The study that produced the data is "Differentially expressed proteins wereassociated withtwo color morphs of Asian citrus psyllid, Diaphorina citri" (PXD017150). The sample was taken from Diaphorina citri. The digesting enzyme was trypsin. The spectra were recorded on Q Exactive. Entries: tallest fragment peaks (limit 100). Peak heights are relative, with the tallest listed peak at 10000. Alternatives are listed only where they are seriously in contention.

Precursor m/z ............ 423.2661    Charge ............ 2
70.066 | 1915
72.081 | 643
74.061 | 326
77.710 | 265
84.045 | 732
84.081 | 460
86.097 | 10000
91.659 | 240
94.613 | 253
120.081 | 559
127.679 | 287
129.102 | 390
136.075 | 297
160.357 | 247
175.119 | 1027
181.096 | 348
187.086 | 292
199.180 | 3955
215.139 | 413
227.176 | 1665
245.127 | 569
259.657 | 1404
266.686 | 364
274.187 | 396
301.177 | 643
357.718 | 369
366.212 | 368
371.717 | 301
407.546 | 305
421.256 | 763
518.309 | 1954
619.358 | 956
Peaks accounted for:
ion	m/z
y_1 +R	175.12
y_2 +V	274.19
y_3 +F	421.26
y_4 +P	518.31
y_4++	259.66
y_5 +T	619.36
b_2 +LL	227.18
y_5-H2O++	301.18
y_6-H2O++	357.72
a_2	199.18
internal LT	215.14
internal PF	245.13
immonium P	70.07
immonium V	72.08
immonium T	74.06
immonium L/I	86.10
immonium F	120.08
Best match: LLTPFVR [almost certain, 99%]
PTMs: none | Calculated monoisotopic mass: 844.5171 Da | Precursor error: +0.7 ppm | Matched intensity: 84% | Bonds covered: 5 of 6 | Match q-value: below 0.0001 | From protein: NADH-ubiquinone oxidoreductase 75 kDa subunit, mitochondrial (LOC103507325, A0A3Q0ITM9) | Taxon: Diaphorina citri | Stretches of unproven order: none